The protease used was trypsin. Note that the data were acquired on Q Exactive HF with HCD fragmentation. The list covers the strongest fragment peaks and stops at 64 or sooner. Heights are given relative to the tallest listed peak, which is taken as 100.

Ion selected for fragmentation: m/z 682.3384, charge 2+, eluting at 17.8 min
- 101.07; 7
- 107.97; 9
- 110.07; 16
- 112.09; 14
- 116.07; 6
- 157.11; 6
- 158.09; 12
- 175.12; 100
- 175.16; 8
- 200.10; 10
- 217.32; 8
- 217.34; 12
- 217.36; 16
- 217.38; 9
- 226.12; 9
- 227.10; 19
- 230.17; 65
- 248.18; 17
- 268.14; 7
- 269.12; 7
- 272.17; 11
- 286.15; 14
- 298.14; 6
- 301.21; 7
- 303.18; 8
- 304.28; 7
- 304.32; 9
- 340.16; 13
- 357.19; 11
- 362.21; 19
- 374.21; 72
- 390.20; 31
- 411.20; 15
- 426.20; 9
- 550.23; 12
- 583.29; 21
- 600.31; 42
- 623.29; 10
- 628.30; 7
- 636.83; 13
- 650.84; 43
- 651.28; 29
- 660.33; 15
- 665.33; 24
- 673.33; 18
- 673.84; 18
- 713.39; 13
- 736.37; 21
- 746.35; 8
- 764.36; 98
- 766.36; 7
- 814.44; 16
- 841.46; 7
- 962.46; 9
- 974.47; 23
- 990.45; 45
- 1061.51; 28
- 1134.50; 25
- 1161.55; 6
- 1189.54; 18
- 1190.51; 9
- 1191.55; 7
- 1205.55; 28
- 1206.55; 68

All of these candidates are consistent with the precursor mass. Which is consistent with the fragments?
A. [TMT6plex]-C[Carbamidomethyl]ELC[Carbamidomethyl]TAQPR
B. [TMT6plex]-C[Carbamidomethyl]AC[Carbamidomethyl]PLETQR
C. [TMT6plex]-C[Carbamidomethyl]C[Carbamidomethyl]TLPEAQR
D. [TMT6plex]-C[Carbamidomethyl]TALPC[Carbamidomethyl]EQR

C, that is, [TMT6plex]-C[Carbamidomethyl]C[Carbamidomethyl]TLPEAQR. Matches (b and y ions) = 5 for A, 6 for B, 14 for C and 6 for D.

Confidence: near certain, 99%
Fragment annotation:
- 175.12: y(1)
- 764.36: b(4)
- 374.21: y(3)
- 230.17: cleaved tag
- 990.45: b(6)
- 600.31: y(5)
- 390.20: b(1)
- 651.28: b(3)
- 1061.51: b(7)
- 974.47: y(8)
- 583.29: y(5)-NH3
- 736.37: a(4)
- 362.21: a(1)
- 227.10: int. PE
- 673.84: precursor-H2O++ isotope
- 673.33: precursor-H2O++
- 1189.54: b(8)
- 814.44: y(7)
- 286.15: y(2)-NH3
- 112.09: imm(R-NH3)
- 713.39: y(6)
- 550.23: b(2)
- 158.09: y(1)-NH3
- 357.19: y(3)-NH3
- 200.10: int. AQ
- 623.29: a(3)
- 962.46: a(6)
- 426.20: int. PEAQ
- 746.35: b(4)-H2O
- 303.18: y(2)
- 101.07: imm(Q)
- 298.14: int. PEA
- 157.11: y(1)-H2O
- 1161.55: a(8)